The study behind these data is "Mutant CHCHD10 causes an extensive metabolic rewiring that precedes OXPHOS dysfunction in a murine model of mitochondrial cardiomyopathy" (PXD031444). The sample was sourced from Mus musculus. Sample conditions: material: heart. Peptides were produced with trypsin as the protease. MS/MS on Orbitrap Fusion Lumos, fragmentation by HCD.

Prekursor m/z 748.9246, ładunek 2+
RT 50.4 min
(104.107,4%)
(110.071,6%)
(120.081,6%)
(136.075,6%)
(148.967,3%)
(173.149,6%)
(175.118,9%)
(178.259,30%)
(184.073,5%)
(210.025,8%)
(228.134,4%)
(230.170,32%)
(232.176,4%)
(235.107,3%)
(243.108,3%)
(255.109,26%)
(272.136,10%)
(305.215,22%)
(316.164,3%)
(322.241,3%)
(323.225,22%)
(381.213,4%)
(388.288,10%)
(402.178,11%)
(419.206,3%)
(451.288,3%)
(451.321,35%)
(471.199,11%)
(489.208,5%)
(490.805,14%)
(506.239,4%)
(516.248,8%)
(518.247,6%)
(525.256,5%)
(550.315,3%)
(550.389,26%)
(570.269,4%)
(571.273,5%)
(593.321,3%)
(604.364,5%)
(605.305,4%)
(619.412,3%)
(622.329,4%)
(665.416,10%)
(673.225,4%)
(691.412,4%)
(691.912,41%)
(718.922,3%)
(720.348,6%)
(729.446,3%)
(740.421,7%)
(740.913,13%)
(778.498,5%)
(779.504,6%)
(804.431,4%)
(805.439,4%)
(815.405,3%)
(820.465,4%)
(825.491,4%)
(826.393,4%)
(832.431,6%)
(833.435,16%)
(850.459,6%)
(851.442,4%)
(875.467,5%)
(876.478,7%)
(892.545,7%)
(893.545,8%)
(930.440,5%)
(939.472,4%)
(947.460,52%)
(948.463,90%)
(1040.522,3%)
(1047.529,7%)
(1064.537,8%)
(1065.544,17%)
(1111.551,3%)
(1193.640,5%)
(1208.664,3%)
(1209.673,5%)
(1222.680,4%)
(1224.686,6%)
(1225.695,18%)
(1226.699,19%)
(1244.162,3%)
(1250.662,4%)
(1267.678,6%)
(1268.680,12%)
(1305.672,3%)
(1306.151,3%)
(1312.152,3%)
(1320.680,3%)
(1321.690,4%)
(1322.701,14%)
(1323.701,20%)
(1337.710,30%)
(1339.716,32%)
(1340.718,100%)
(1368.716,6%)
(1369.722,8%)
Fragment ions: {"451.321": "y(1)", "550.389": "y(2)", "665.416": "y(3)", "778.498": "y(4)", "892.545": "y(5)", "691.412": "y(9)²⁺", "272.136": "b(2)", "419.206": "b(3)", "506.239": "b(4)", "605.305": "b(5)", "832.431": "b(7)", "947.460": "b(8)", "255.109": "b(2)-NH3", "402.178": "b(3)-NH3", "489.208": "b(4)-NH3", "815.405": "b(7)-NH3", "930.440": "b(8)-NH3", "120.081": "immonium F", "305.215": "whole tag"}
Match: DRFSVNLDVK[+304.2071]
Probability: 99%
Modified residues: a TMTpro tag on K10
Explained intensity: 23%
Bonds covered: 9 of 9
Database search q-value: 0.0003
Source protein: Alpha-crystallin B chain (Cryab, P23927)
Location: 73-82